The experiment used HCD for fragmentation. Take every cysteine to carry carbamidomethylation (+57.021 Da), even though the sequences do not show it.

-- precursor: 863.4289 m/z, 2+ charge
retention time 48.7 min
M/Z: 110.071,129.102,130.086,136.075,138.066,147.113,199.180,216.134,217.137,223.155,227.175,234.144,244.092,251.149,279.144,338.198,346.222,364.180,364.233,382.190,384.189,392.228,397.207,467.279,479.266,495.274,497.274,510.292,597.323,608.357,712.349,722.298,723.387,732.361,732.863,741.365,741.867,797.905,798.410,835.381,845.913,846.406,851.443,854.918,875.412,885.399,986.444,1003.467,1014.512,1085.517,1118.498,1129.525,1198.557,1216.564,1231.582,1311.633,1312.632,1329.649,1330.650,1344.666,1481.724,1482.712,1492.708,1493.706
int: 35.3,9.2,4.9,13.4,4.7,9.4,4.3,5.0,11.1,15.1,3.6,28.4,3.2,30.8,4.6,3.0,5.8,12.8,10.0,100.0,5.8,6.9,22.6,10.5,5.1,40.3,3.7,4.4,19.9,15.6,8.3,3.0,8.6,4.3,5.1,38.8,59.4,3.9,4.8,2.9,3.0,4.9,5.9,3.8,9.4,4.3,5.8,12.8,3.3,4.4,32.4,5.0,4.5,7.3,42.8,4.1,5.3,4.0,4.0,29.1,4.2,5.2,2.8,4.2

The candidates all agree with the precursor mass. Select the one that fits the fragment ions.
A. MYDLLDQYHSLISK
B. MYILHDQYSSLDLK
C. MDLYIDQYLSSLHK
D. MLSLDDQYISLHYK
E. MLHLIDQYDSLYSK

Answer: E
The b and y ion matches total 4 for A, 2 for B, 2 for C, 4 for D and 24 for E.

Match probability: 99%
Labelled peaks:
382.190: b3
741.867: y12(2+) isotope
1231.582: y10
495.274: b4
741.365: y12(2+)
110.071: immonium H
1118.498: y9
251.149: internal LH
1344.666: y11
234.144: y2
397.207: y3
597.323: y5
608.357: b5
223.155: internal LH-CO
136.075: immonium Y
364.180: b3-H2O
1003.467: y8
217.137: a2
467.279: a4
364.233: internal LHL
875.412: y7
147.113: y1
129.102: y1-H2O
723.387: b6
712.349: y6
1216.564: b10
851.443: b7
986.444: y8-NH3
1312.632: b11-NH3
732.863: y12-H2O(2+) isotope
216.134: y2-H2O
1129.525: b9
130.086: y1-NH3
798.410: y13(2+) isotope
1198.557: b10-H2O
510.292: y4
732.361: y12-H2O(2+)
199.180: internal LI-CO
1481.724: y12
1493.706: b12 isotope
1311.633: b11-H2O
1330.650: b11 isotope
1329.649: b11
797.905: y13(2+)
854.918: parent-NH3(2+)
227.175: internal LI
1014.512: b8
244.092: internal DQ
1492.708: b12